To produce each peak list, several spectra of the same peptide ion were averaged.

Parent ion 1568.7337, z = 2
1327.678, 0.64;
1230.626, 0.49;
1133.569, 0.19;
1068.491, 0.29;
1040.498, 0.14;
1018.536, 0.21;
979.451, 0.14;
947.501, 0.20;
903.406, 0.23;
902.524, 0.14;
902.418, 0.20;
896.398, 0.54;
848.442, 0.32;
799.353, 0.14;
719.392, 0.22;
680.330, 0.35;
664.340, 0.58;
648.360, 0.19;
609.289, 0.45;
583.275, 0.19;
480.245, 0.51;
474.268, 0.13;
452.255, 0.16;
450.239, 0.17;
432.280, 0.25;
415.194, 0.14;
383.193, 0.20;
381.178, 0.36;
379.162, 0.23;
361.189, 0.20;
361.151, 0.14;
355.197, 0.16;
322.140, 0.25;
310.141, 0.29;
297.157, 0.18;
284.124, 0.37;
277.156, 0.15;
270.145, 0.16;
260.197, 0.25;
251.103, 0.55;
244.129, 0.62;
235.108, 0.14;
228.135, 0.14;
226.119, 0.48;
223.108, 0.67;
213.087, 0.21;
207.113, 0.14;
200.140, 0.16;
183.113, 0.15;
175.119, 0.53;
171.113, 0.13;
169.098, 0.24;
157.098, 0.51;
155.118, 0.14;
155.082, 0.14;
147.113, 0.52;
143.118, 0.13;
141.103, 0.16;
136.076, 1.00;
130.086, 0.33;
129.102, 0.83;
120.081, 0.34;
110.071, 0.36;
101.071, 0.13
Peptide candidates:
1) FVINPGTPNAECGVSYC[Carbamidomethyl]PPDAVEATDTALK (highly likely)
Modified residues: carbamidomethylation on C17
Elemental formula: C136H210N34O47S2
Calculated monoisotopic mass: 3135.4529 Da
Matched intensity: 51%
Bonds covered: 12 of 29
Protein: Fe/S biogenesis protein NfuA (nfuA, P63020)
Order not fixed by the main ion series: F1-N4, P5-C17, T25-D26, T27-A28
Ion assignments: {"y1": 147.113, "y2": 260.197, "y4": 432.280, "y6": 648.360, "y7": 719.392, "y8": 848.442, "y9": 947.501, "y10": 1018.536, "y11": 1133.569, "y12": 1230.626, "y13": 1327.678, "b4": 474.268, "y1-H2O": 129.102, "y1-NH3": 130.086, "internal GVS-H2O": 226.119, "internal GVS": 244.129, "internal PDA": 284.124, "internal PPD": 310.141, "internal PPDA": 381.178, "internal PDAV": 383.193, "internal PPDAV": 480.245, "internal PDAVEA": 583.275, "internal PPDAVE": 609.289, "immonium F": 120.081, "immonium Y": 136.076}

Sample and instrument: The sample was obtained from Escherichia coli. Fragmentation was carried out by HCD.